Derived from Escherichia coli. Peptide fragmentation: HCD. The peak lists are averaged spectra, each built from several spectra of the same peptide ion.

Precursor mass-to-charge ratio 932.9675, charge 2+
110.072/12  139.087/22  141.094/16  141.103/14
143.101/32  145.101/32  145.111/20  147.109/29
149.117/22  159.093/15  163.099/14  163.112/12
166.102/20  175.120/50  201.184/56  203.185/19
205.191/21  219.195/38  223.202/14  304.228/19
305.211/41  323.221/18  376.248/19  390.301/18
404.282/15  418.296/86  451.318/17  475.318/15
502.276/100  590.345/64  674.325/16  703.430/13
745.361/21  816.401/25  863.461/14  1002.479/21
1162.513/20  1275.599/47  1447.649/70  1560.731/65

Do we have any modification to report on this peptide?
Yes, namely an iTRAQ 8-plex tag on the N-terminus and carbamidomethylation on C5.

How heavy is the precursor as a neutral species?
It is 1863.920 Da, since (m/z − 1.00728) × 2 gives that value.

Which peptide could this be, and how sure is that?
- (itraq8)-IGDLC(cam)WAAGDQQAR [99%]

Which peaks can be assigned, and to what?
y4+ 502.276, b1+ 418.296, y13+ 1447.649, b3+ 590.345, y1+ 175.120, y11+ 1275.599, intact tag 305.211, y8+ 816.401, y7+ 745.361, y9+ 1002.479, y10+ 1162.513, a1+ 390.301, y6+ 674.325, imm W 159.093, b2+ 475.318, b5+ 863.461, b4+ 703.430

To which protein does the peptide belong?
Pyruvate dehydrogenase E1 component (aceE, P0AFG8), residues 608 to 621.

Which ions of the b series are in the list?
b1, b2, b3, b4 and b5.